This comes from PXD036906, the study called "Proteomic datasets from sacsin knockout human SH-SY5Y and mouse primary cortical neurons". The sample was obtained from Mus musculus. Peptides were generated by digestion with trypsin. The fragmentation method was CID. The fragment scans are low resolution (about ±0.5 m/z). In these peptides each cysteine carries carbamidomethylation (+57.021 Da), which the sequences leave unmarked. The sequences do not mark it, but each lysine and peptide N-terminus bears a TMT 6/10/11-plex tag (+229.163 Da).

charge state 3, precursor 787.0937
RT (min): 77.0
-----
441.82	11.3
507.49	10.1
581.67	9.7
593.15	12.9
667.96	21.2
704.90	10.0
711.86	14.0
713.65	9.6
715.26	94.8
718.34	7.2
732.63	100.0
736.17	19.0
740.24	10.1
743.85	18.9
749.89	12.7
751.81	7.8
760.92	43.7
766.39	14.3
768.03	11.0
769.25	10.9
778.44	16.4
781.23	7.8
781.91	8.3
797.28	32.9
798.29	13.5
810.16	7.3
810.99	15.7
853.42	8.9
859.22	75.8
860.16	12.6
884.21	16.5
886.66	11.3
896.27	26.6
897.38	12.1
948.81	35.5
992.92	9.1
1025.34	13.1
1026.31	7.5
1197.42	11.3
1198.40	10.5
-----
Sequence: ICAGPTALLAHEVGFGCK (prob. 90%)
Mods: only the fixed ones; Theoretical neutral mass: 2358.2594 Da; Error: -0.1 ppm; Share of listed intensity explained: 38%; Bonds covered: 7 of 17; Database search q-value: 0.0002; Species: Mus musculus; Precursor neutral mass: 2358.259 Da; Cleavage: one end was not made by the enzyme; Residues the ladder does not order: I1-A10, G16-C17
Marked peaks: y3+ +GCK 593.15; y4+ +F 740.24; y5+ +G 797.28; y6+ +V 896.27; y7+ +E 1025.34; y8++ +H 581.67; b10+ 1197.42; b11++ +H 667.96; b12++ +E 732.63; b13++ +V 781.91; b14++ +G 810.16; b17++ +FGC 992.92; y5+ 13C 798.29; y6+ 13C 897.38; y7+ 13C 1026.31; b10+ 13C 1198.40